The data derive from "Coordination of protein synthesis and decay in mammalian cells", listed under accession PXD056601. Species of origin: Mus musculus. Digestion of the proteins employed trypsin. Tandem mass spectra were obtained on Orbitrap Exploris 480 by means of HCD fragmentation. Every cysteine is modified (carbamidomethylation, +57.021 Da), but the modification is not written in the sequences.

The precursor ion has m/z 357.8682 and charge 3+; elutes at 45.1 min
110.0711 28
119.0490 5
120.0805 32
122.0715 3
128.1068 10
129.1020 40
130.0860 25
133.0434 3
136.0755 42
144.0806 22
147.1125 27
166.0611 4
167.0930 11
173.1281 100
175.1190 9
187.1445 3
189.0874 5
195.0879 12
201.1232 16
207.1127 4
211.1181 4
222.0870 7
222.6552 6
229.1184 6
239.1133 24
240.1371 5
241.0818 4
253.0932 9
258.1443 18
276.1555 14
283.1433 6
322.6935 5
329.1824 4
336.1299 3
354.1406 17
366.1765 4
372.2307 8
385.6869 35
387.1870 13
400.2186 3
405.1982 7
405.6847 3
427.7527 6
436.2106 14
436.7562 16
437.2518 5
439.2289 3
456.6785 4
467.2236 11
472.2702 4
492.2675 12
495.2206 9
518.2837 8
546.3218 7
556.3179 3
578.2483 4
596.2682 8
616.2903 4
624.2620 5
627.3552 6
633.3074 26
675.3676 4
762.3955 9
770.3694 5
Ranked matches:
- AQEVAELRR: 90%
Calculated monoisotopic mass: 1070.5833 Da; Precursor error: -0.5 ppm; Species: Mus musculus; Measured neutral mass: 1070.583 Da; Residues the ladder does not order: A1-Q2, A5-E6, L7-R8
Peak labels: 436.7562 y(7)^2, 492.2675 y(8)-NH3^2, 175.1190 y(1), 372.2307 y(6)^2, 222.6552 y(3)^2, 427.7527 y(7)-H2O^2, 627.3552 y(5)-NH3, 322.6935 y(5)^2, 556.3179 y(4)-NH3